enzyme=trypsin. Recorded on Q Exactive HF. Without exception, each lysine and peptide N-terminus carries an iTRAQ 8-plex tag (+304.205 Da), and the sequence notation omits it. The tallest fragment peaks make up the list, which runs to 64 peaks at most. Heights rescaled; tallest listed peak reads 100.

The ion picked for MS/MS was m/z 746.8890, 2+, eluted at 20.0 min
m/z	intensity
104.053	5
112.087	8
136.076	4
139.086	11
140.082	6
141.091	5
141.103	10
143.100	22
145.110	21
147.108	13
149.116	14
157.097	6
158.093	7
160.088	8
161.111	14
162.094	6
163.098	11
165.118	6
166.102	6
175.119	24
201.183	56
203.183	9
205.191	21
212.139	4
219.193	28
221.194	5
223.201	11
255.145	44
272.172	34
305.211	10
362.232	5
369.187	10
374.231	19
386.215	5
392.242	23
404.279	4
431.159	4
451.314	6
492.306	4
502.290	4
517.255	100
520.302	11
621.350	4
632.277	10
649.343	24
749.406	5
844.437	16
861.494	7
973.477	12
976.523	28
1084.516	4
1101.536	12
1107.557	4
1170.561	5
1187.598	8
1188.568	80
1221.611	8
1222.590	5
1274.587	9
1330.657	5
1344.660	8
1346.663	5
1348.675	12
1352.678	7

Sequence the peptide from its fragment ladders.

The precursor at m/z 746.8890 with charge 2+ has a neutral mass of 1491.763 Da.

y series (read from the C-terminus; start 19.018, water plus a proton):
y1 175.119: +156.101 = R
y2 272.172: +97.053 = P
y3 386.215: +114.043 = N
y4 517.255: +131.040 = M
y5 632.277: +115.022 = D
y7 844.437: +212.160 = a gap, perhaps L/I + V
y8 973.477: +129.040 = E
y9 1101.536: +128.059 = Q
What is left from the last y ion to MH+: 391.23 = S with the terminal +304.21

b-ion series, N-terminus onward, starting at 1.007 (a proton):
b1 392.242: +391.235 = S with the terminal +304.21
b2 520.302: +128.060 = Q
b3 649.343: +129.041 = E
b5 861.494: +212.151 = a gap, perhaps L/I + V
b6 976.523: +115.029 = D
b7 1107.557: +131.034 = M
b8 1221.611: +114.054 = N
From the end of the b ladder to the whole peptide (MH+, less water): 253.15 = a gap, perhaps P + R

So far the sequence reads SQE[212.151 Da]DMNPR, with masses in place of the unread parts.

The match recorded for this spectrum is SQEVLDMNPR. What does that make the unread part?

VL accounts for the 212.151 gap (calc. 212.152).
The whole peptide comes to 1491.766 Da, against 1491.763 measured.

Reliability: confident
Fragment matches: 104.05 is immonium M | 112.09 is immonium R-NH3 | 158.09 is y1-NH3 | 175.12 is y1 | 255.15 is y2-NH3 | 272.17 is y2 | 305.21 is tag ion | 369.19 is y3-NH3 | 386.22 is y3 | 392.24 is b1 | 492.31 is a2 | 502.29 is b2-H2O | 517.26 is y4 | 520.30 is b2 | 621.35 is a3 | 632.28 is y5 | 649.34 is b3 | 844.44 is y7 | 861.49 is b5 | 973.48 is y8 | 976.52 is b6 | 1084.52 is y9-NH3 | 1101.54 is y9 | 1107.56 is b7 | 1221.61 is b8